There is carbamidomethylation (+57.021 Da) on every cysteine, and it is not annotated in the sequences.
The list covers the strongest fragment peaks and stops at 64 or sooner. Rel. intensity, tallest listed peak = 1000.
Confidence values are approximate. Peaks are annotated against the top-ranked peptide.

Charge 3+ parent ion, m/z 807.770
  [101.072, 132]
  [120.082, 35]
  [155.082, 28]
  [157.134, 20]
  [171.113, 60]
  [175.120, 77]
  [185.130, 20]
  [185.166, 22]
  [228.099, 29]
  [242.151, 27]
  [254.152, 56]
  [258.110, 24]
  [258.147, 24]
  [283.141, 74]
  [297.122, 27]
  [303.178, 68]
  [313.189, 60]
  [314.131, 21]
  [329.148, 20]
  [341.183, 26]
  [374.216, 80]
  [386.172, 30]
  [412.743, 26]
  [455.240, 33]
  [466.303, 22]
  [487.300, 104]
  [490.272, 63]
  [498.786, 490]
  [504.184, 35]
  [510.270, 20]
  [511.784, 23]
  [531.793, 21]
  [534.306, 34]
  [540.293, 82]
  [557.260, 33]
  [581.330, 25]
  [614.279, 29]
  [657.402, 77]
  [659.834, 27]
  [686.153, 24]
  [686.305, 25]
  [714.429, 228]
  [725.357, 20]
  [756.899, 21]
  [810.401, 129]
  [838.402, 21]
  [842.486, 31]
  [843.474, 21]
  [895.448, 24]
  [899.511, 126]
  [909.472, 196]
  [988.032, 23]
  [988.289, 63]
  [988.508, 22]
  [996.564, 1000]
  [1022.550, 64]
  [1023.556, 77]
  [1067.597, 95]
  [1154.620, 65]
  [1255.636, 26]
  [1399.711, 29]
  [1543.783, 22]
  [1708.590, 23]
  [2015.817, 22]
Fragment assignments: 175.120 is y1 +R | 303.178 is y2 +Q | 374.216 is y3 +A | 487.300 is y4 +L | 657.402 is y6 +GI | 714.429 is y7 +G | 842.486 is y8 +Q | 899.511 is y9 +G | 996.564 is y10 +P | 498.786 is y10^2 | 1067.597 is y11 +A | 534.306 is y11^2 | 1154.620 is y12 +S | 185.130 is b2 +LA | 313.189 is b3 +Q | 557.260 is b5 +ED | 614.279 is b6 +G | 810.401 is b8 +PV | 909.472 is b9 +V | 1022.550 is b10 +I | 490.272 is y10-NH3^2 | 157.134 is a2 | 155.082 is internal GP | 171.113 is internal IG | 254.152 is internal GPV | 258.110 is internal QE | 258.147 is internal IGS | 283.141 is internal PGQ | 329.148 is internal AQE | 466.303 is internal PVVIG | 510.270 is internal PGQGGI | 101.072 is Imm-Q | 1023.556 is b10 M+1
Candidates:
  LAQEDGPVVIGSTSAPGQGGILAQR - 99%
Mods: none | Protein: Translocon-associated protein subunit beta (SSR2, P43308) | Position in protein: 113-137 | Taxon: Homo sapiens | Order not fixed by the main ion series: L1-A2, E4-D5, P7-V8, G11-T13, G20-I21

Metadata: The sample derives from Homo sapiens. Recorded for this sample: method: Q Exactive, LC-MS/MS. Spectra were acquired by HCD fragmentation.